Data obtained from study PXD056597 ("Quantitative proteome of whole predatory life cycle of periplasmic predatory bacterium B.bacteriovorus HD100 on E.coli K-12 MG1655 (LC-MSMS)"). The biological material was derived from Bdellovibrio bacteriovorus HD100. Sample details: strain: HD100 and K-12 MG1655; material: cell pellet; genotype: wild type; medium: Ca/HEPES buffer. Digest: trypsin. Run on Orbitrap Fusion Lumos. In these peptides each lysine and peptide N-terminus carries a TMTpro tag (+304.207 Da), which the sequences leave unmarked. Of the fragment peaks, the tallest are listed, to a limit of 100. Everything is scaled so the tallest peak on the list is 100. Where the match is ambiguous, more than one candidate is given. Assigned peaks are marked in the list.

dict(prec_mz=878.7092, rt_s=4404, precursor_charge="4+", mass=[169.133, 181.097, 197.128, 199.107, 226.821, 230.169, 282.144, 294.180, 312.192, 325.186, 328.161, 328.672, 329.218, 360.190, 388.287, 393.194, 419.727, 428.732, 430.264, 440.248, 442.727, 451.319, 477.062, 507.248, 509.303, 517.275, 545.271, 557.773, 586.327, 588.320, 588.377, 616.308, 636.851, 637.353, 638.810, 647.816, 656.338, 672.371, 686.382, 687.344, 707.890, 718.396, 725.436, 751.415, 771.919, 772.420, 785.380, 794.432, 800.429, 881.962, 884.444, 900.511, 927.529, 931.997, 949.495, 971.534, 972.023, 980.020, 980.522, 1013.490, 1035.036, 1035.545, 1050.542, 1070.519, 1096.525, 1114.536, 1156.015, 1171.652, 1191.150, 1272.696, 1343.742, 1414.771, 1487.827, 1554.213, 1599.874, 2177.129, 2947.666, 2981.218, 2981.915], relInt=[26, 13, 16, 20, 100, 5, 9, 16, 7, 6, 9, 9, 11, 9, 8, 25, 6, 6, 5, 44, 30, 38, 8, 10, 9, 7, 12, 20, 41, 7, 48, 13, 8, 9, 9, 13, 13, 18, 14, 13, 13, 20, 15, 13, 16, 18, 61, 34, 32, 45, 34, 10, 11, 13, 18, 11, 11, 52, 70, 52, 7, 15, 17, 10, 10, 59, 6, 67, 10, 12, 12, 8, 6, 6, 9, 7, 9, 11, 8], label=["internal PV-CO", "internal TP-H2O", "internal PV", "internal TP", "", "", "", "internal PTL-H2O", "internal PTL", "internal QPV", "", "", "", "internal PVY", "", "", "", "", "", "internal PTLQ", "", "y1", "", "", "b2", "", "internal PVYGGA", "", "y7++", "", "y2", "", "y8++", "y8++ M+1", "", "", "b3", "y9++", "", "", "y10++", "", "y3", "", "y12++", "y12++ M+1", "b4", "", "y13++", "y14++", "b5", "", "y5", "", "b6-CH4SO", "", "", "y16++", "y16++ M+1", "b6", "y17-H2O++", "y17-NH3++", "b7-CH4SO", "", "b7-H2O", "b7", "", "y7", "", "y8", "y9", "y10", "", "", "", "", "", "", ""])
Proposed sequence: GFM(+15.99)EVETPTLQPVYGGAAATPFTTHHK
Certainty: very high
Molecular formula: C147[13C]14H245N35[15N]4O46S
Theoretical neutral mass: 3510.8103 Da
Precursor error: -0.7 ppm
Cleavages seen: 18 of 26
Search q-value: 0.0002
Species: Bdellovibrio bacteriovorus
Neutral mass: 3510.808 Da
Order not fixed by the main ion series: G1-F2, P8-Q11, P12-V13, G16-A17, P21-F22